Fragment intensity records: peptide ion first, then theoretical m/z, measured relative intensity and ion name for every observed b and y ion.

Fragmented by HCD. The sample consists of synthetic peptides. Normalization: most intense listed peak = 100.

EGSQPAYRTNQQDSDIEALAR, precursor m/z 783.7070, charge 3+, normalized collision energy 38
[974.480,100%] <y17(2+)>
[175.119,32%] <y1>
[672.404,31%] <y6>
[874.463,30%] <y8>
[430.277,28%] <y4>
[989.490,20%] <y9>
[559.320,20%] <y5>
[187.071,9%] <b2>
[787.431,9%] <y7>
[925.953,9%] <y16(2+)>
[890.435,9%] <y15(2+)>
[808.903,7%] <y14(2+)>
[246.156,7%] <y2>
[1117.548,7%] <y10>
[359.240,6%] <y3>
[1460.698,6%] <y13>

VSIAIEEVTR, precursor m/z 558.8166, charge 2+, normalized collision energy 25
[817.441,100%] <y7>
[746.404,80%] <y6>
[633.320,78%] <y5>
[465.766,41%] <y8(2+)>
[371.229,40%] <b4>
[930.525,28%] <y8>
[187.108,25%] <b2>
[504.278,19%] <y4>
[1017.557,18%] <y9>
[300.192,16%] <b3>
[484.313,10%] <b5>
[276.167,9%] <y2>
[375.235,7%] <y3>
[373.706,7%] <y6(2+)>
[509.282,5%] <y9(2+)>
[175.119,4%] <y1>
[409.224,2%] <y7(2+)>
[613.356,2%] <b6>
[742.398,1%] <b7>
[841.467,1%] <b8>
[942.514,1%] <b9>

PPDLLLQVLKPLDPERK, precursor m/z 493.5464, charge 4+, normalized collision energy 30
[265.158,100%] <y4(2+)>
[536.308,45%] <b5>
[721.935,33%] <b13(2+)>
[597.864,27%] <y10(2+)>
[529.309,25%] <y4>
[661.893,17%] <y11(2+)>
[548.330,16%] <y9(2+)>
[649.392,16%] <b6>
[777.451,16%] <b7>
[854.473,16%] <y7>
[423.224,13%] <b4>
[625.375,13%] <y16(3+)>
[491.788,12%] <y8(2+)>
[427.740,8%] <y7(2+)>
[147.113,7%] <y1>
[876.519,7%] <b8>
[718.435,6%] <y12(2+)>
[432.257,5%] <y3>
[989.603,4%] <b9>
[479.293,4%] <y12(3+)>
[398.912,4%] <y10(3+)>
[303.214,4%] <y2>
[310.140,4%] <b3>
[1117.698,3%] <b10>
[195.113,2%] <b2>
[152.111,2%] <y2(2+)>

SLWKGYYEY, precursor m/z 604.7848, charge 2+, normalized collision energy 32
[182.081,100%] <y1>
[1008.446,30%] <y7>
[735.382,24%] <b6>
[201.123,23%] <b2>
[898.446,21%] <b7>
[822.367,16%] <y6>
[1027.488,12%] <b8>
[387.203,8%] <b3>
[572.319,6%] <b5>
[311.124,5%] <y2>
[474.187,3%] <y3>
[515.298,2%] <b4>

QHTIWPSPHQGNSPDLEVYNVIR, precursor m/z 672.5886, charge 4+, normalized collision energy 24
[664.378,100%] <y5>
[841.887,59%] <b15(2+)>
[763.446,52%] <y6>
[962.950,44%] <b17(2+)>
[666.336,43%] <b5>
[501.314,41%] <y4>
[892.489,38%] <y7>
[898.429,32%] <b16(2+)>
[175.119,20%] <y1>
[288.203,18%] <y2>
[1012.485,14%] <b18(2+)>
[387.271,13%] <y3>
[382.227,13%] <y6(2+)>
[635.310,11%] <b11(2+)>
[735.847,11%] <b13(2+)>
[774.394,10%] <y20(3+)>
[850.421,10%] <b7>
[642.303,10%] <b17(3+)>
[642.322,10%] <y17(3+)>
[800.717,9%] <b21(3+)>
[561.594,9%] <b15(3+)>
[767.694,9%] <b20(3+)>
[1151.038,9%] <b20(2+)>
[542.770,8%] <b9(2+)>
[332.692,7%] <y5(2+)>

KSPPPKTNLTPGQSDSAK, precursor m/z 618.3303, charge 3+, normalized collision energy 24
[819.428,100%] <y16(2+)>
[789.374,76%] <y8>
[862.944,74%] <y17(2+)>
[395.190,29%] <y8(2+)>
[216.134,28%] <b2>
[532.809,27%] <b10(2+)>
[770.902,22%] <y15(2+)>
[890.421,10%] <y9>
[853.939,9%] <b17(2+)>
[1064.610,6%] <b10>
[850.478,6%] <b8>
[305.182,6%] <y3>
[722.376,5%] <y14(2+)>
[445.714,4%] <y9(2+)>
[482.285,4%] <b9(2+)>
[425.743,4%] <b8(2+)>
[692.321,3%] <y7>
[774.904,3%] <b15(2+)>
[313.187,3%] <b3>
[635.388,2%] <b6>
[410.240,2%] <b4>
[147.113,2%] <y1>
[1003.505,1%] <y10>
[507.241,1%] <y5>
[157.097,1%] <b3(2+)>
[1443.744,1%] <y14>
[673.875,1%] <b13(2+)>
[609.802,1%] <y12(2+)>
[507.293,1%] <b5>
[635.299,1%] <y6>
[1218.596,1%] <y12>
[581.335,1%] <b11(2+)>
[818.420,1%] <b16(2+)>
[1117.548,1%] <y11>
[218.150,1%] <y2>
[1540.797,1%] <y15>
[963.562,1%] <b9>
[736.435,1%] <b7>
[368.721,1%] <b7(2+)>

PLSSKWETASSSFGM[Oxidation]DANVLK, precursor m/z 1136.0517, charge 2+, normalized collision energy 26
[513.303,100%] <b5>
[1443.678,76%] <y14>
[699.382,75%] <b6>
[828.425,70%] <b7>
[1000.510,65%] <b9>
[544.345,52%] <y5>
[1184.562,49%] <y11>
[1271.594,47%] <y12>
[1342.631,44%] <y13>
[1062.999,43%] <b20(2+)>
[1030.983,43%] <y19(2+)>
[1097.530,37%] <y10>
[863.429,33%] <y8>
[1572.721,33%] <y15>
[1087.525,32%] <y20(2+)>
[1087.542,32%] <b10>
[1758.800,31%] <y16>
[929.473,31%] <b8>
[1006.457,25%] <b19(2+)>
[1408.674,25%] <b13>
[1174.574,22%] <b11>
[298.176,21%] <b3>
[1010.498,20%] <y9>
[1261.606,19%] <b12>
[473.308,16%] <y4>
[987.467,16%] <y18(2+)>
[385.208,15%] <b4>
[260.197,14%] <y2>

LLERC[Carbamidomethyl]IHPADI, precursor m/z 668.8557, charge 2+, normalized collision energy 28
[922.493,100%] <b7>
[415.219,55%] <y4>
[603.308,52%] <b10(2+)>
[612.314,22%] <y10(2+)>
[461.750,21%] <b7(2+)>
[545.795,18%] <b9(2+)>
[785.434,11%] <b6>
[510.276,6%] <b8(2+)>
[552.278,5%] <y5>
[247.129,4%] <y2>
[491.250,2%] <y8(2+)>

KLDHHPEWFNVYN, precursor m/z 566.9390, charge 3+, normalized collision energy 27
[702.346,100%] <b11(2+)>
[652.812,71%] <b10(2+)>
[133.061,60%] <y1>
[296.124,24%] <y2>
[783.878,23%] <b12(2+)>
[595.791,9%] <b9(2+)>
[631.331,7%] <b5>
[857.426,4%] <b7>
[522.257,3%] <b8(2+)>
[357.213,3%] <b3>
[494.272,2%] <b4>
[429.217,2%] <b7(2+)>
[242.186,1%] <b2>
[1043.506,1%] <b8>
[1190.574,1%] <b9>

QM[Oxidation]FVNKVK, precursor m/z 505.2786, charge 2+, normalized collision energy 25
[147.113,100%] <y1>
[734.456,97%] <y6>
[488.319,59%] <y4>
[587.388,37%] <y5>
[246.181,32%] <y2>
[276.101,30%] <b2>
[441.249,26%] <y7(2+)>
[863.444,24%] <b7>
[374.276,15%] <y3>
[881.491,9%] <y7>

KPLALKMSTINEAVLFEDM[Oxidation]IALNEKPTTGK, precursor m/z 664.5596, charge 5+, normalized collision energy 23
[748.929,100%] <b14(2+)>
[699.395,81%] <b13(2+)>
[855.424,73%] <y15(2+)>
[781.890,46%] <y14(2+)>
[805.471,40%] <b15(2+)>
[717.369,37%] <y13(2+)>
[663.876,35%] <b12(2+)>
[570.619,32%] <y15(3+)>
[608.313,31%] <y16(3+)>
[911.966,30%] <y16(2+)>
[665.015,29%] <y18(3+)>
[529.796,16%] <y10(2+)>
[466.599,15%] <b13(3+)>
[442.920,13%] <b12(3+)>
[659.855,13%] <y12(2+)>
[586.338,12%] <y11(2+)>
[586.339,12%] <b16(3+)>
[961.501,8%] <y17(2+)>
[599.355,8%] <b11(2+)>
[503.282,8%] <y5>
[499.622,7%] <b14(3+)>
[523.360,7%] <b5>
[879.005,7%] <b16(2+)>
[478.582,7%] <y13(3+)>
[641.336,6%] <y17(3+)>
[537.316,5%] <b15(3+)>
[542.333,5%] <b10(2+)>
[494.277,5%] <y9(2+)>
[846.432,3%] <y23(3+)>
[521.596,3%] <y14(3+)>
[874.463,3%] <y8>
[440.239,3%] <y12(3+)>
[1058.584,2%] <y10>
[631.377,2%] <y6>
[437.735,2%] <y8(2+)>
[226.155,2%] <b2>
[987.547,2%] <y9>
[410.276,2%] <b4>
[147.113,2%] <y1>
[1001.040,2%] <b18(2+)>
[485.791,1%] <b9(2+)>
[716.708,1%] <b19(3+)>
[760.420,1%] <y7>
[204.134,1%] <y2>
[339.239,1%] <b3>
[997.019,1%] <y18(2+)>
[667.696,1%] <b18(3+)>
[1074.558,1%] <b19(2+)>
[305.182,1%] <y3>
[629.353,1%] <b17(3+)>
[406.230,1%] <y4>

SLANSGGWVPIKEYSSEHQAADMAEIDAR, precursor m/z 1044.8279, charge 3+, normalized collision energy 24
[1131.029,100%] <y20(2+)>
[246.156,86%] <y2>
[1330.624,40%] <y24(2+)>
[1035.998,38%] <b19(2+)>
[1062.488,36%] <y10>
[1180.563,31%] <y21(2+)>
[1071.516,27%] <b20(2+)>
[1374.140,24%] <y25(2+)>
[872.426,22%] <b9>
[201.123,19%] <b2>
[1444.164,17%] <b27(2+)>
[1190.547,17%] <y11>
[664.307,17%] <y12(2+)>
[805.387,16%] <y7>
[1273.603,16%] <y22(2+)>
[971.968,15%] <b18(2+)>
[920.414,15%] <y8>
[272.160,13%] <b3>
[386.203,13%] <b4>
[1025.960,12%] <y18(2+)>
[991.451,11%] <y9>
[773.358,11%] <b8>
[474.267,11%] <y4>
[175.119,10%] <y1>
[1302.113,10%] <y23(2+)>
[473.235,9%] <b5>
[674.347,8%] <y6>
[1456.649,8%] <y13>
[961.913,8%] <y17(2+)>
[1386.650,8%] <b26(2+)>